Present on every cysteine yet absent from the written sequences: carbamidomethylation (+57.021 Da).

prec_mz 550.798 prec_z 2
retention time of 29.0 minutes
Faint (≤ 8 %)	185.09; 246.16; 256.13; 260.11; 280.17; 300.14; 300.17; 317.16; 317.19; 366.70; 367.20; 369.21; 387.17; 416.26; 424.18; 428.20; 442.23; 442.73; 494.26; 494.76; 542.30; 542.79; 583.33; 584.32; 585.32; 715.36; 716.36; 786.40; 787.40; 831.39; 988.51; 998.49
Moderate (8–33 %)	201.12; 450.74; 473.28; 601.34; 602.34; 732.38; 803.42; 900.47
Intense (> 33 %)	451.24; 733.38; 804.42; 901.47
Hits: {"LSPAMQGVAAR": "very high, 99%"}
Explained intensity: 37% | Backbone bonds with an ion: 9 of 10 | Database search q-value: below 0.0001 | Protein match: NADH-ubiquinone oxidoreductase-like protein (CTHT_0011100, G0S0S8) | Residues: 131-141 | Organism: Chaetomium thermophilum | Neutral mass: 1099.581 Da
Marked peaks:
201.12 → b2
246.16 → y2
256.13 → int. SPA
280.17 → b3-H2O
300.14 → int. PAM
300.17 → y3-NH3
317.19 → y3
366.70 → y7^2+
369.21 → b4
387.17 → int. SPAM
416.26 → y4
428.20 → int. PAMQ
450.74 → y9^2+
473.28 → y5
494.26 → y10^2+
584.32 → y6-NH3
601.34 → y6
715.36 → y7-NH3
732.38 → y7
786.40 → y8-NH3
803.42 → y8
900.47 → y9

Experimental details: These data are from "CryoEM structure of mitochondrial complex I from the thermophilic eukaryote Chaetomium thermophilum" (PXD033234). This sample is of Thermochaetoides thermophila origin. Purified complex I reduced with TCEP, alkylated with IAA, digested on S-Trap, C18 desalted; nanoLC on 50 cm C18 column, 45 min gradient, Orbitrap Fusion Lumos data-dependent HCD. The sample: material: purified mitochondrial complex I. For digestion, trypsin was used. Instrument = Orbitrap Fusion Lumos; fragmentation = HCD.